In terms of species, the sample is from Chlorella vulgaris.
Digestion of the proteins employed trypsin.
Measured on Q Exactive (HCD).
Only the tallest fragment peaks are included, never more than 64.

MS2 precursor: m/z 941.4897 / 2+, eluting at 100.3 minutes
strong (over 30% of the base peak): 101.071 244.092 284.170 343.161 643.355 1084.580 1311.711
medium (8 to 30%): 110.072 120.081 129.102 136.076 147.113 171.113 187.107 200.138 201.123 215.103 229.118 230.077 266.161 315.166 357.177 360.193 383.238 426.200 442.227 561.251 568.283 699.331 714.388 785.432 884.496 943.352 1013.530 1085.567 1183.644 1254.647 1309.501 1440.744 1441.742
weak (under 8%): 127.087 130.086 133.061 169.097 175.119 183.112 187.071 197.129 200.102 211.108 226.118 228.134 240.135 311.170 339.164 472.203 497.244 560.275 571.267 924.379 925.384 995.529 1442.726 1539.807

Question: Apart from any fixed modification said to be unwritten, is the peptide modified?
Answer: Modifications to report: none.

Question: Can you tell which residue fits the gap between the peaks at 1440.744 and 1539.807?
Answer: Delta = 99.063; match: valine (V) (residue mass 99.068).

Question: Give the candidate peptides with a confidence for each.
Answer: VDQVEGAVAEVAAPYVHK (confidence 99%)

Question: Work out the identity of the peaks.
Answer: y(1) +K 147.113, y(2) +H 284.170, y(3) +V 383.238, y(5) +PY 643.355, y(6) +A 714.388, y(7) +A 785.432, y(8) +V 884.496, y(9) +E 1013.530, y(10) +A 1084.580, y(11) +V 1183.644, y(13) +GA 1311.711, y(14) +E 1440.744, y(15) +V 1539.807, b(2) +VD 215.103, b(3) +Q 343.161, b(4) +V 442.227, b(5) +E 571.267, b(7) +GA 699.331, y(1)-H2O 129.102, y(1)-NH3 130.086, y(2)-H2O 266.161, y(9)-H2O 995.529, a(2) 187.107, a(3) 315.166, internal-AP 169.097, internal-AV 171.113, internal-EG 187.071, internal-QV-CO 200.138, internal-VE-CO 201.123, internal-VE-H2O 211.108, internal-QV 228.134, internal-VE 229.118, internal-AAP 240.135, internal-DQ 244.092, internal-QVE-H2O 339.164, internal-QVE 357.177, internal-PYV 360.193, internal-DQVE 472.203, imm. Q 101.071, imm. H 110.072, imm. Y 136.076, y(14) isotope 1441.742

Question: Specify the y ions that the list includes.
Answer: y1, y2, y3, y5, y6, y7, y8, y9, y10, y11, y13, y14 and y15.

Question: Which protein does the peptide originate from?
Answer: Uncharacterized protein (D9Q98_001600, A0A9D4TUM8), residues 45 to 62.

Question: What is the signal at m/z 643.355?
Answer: The peak at m/z 643.355 is the ion y(5), which here means the last 5 residues (PYVHK), charge 1+.

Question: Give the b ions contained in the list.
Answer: b2, b3, b4, b5 and b7.